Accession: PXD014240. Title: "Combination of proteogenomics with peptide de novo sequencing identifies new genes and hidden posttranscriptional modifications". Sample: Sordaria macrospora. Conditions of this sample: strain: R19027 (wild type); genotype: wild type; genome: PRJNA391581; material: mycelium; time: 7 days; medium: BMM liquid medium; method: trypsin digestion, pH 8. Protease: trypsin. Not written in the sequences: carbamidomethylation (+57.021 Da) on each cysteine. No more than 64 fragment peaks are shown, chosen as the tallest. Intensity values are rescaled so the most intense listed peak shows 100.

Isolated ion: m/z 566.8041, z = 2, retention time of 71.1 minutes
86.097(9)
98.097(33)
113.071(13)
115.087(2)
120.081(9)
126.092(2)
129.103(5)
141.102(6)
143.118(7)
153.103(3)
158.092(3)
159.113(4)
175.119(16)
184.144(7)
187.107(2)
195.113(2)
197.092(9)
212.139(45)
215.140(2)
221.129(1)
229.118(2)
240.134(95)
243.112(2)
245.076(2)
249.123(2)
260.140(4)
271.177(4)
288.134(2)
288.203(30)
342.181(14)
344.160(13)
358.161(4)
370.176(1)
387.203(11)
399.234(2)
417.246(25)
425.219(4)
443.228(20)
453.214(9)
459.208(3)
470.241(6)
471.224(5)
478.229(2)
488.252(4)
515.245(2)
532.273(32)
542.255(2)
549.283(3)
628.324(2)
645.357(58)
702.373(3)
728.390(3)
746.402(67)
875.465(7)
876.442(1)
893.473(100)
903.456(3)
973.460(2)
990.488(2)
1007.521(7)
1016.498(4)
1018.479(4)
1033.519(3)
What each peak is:
86.097 → immonium L/I
98.097 → a1
120.081 → immonium F
126.092 → b1
158.092 → y1-NH3
175.119 → y1
212.139 → a2
215.140 → internal-TI
221.129 → internal-FT-CO
229.118 → internal-ID
240.134 → b2
245.076 → internal-DE
249.123 → internal-FT
271.177 → y2-NH3
288.203 → y2
358.161 → internal-IDE
370.176 → b3-NH3
387.203 → b3
399.234 → y3-H2O
417.246 → y3
459.208 → internal-TIDE
470.241 → b4-H2O
471.224 → b4-NH3
488.252 → b4
515.245 → y4-NH3
532.273 → y4
628.324 → y5-NH3
645.357 → y5
728.390 → y6-H2O
746.402 → y6
875.465 → y7-H2O
876.442 → y7-NH3
893.473 → y7
990.488 → y8-NH3
1007.521 → y8
Possible identities:
#1 (+26)-VNFTIDEIR - probable
Mass error: +1.1 ppm | Bond coverage: 8 of 8 | From protein: Elongation factor 2 (SMACR_00852, A0A8S9A7J5) | Residues: 2-10 | Organism: Sordaria macrospora | Measured neutral mass: 1131.594 Da